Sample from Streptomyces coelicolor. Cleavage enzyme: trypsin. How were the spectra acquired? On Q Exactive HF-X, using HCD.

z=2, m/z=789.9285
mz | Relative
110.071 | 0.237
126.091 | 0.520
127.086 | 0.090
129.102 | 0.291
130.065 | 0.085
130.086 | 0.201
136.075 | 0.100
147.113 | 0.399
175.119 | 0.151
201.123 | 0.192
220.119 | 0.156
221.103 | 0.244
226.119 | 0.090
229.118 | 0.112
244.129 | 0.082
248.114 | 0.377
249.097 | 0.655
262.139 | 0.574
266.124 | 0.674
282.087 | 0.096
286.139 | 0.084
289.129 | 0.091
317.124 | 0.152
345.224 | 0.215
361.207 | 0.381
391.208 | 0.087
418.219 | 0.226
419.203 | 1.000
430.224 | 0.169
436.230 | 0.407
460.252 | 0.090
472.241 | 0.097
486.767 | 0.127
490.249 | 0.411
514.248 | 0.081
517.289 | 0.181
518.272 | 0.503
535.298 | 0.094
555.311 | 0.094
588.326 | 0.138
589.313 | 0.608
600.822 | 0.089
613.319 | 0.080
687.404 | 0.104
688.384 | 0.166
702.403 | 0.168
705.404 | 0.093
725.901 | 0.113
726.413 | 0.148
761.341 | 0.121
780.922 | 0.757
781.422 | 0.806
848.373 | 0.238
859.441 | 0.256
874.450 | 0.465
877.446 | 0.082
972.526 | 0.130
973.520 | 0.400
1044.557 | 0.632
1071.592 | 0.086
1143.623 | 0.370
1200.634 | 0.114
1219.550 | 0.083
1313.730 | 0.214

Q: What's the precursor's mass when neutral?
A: With 1.00728 as the proton mass, (m/z − 1.00728) × 2 = 1577.842 Da.

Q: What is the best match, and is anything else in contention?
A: QHK[Acetyl]VAVGDIVEVDK
Reliability: near certain
Competing matches: -

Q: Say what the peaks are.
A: 110.071 [immonium H], 126.091 [immonium K(ac)-NH3], 129.102 [y1-H2O+], 130.086 [y1-NH3+], 147.113 [y1+], 201.123 [DI-CO internal], 229.118 [DI internal], 244.129 [y2-H2O+], 248.114 [b2-H2O+], 249.097 [b2-NH3+], 262.139 [y2+], 266.124 [b2+], 286.139 [GDI internal], 361.207 [y3+], 418.219 [b3-H2O+], 419.203 [b3-NH3+], 430.224 [b8-H2O++], 436.230 [b3+], 472.241 [y4-H2O+], 486.767 [b9-H2O++], 490.249 [y4+], 517.289 [b4-H2O+], 518.272 [b4-NH3+], 535.298 [b4+], 588.326 [b5-H2O+], 589.313 [y5+], 600.822 [b11-H2O++], 702.403 [y6+], 705.404 [b6+], 725.901 [y13++], 780.922 [prec-H2O++], 781.422 [prec-H2O++ M+1], 859.441 [b8-H2O+], 874.450 [y8+], 877.446 [b8+], 972.526 [b9-H2O+], 973.520 [y9+], 1044.557 [y10+], 1071.592 [b10-H2O+], 1143.623 [y11+], 1200.634 [b11-H2O+], 1313.730 [y12+]

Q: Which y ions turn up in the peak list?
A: y1, y2, y3, y4, y5, y6, y8, y9, y10, y11, y12 and y13.

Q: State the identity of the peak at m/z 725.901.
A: What appears at m/z 725.901 is y13++, namely the last 13 residues (HKVAVGDIVEVDK), charge 2+.

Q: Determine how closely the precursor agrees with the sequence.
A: The m/z should be 789.9279 in theory, so the error is +0.7 ppm.

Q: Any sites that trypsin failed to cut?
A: No missed sites.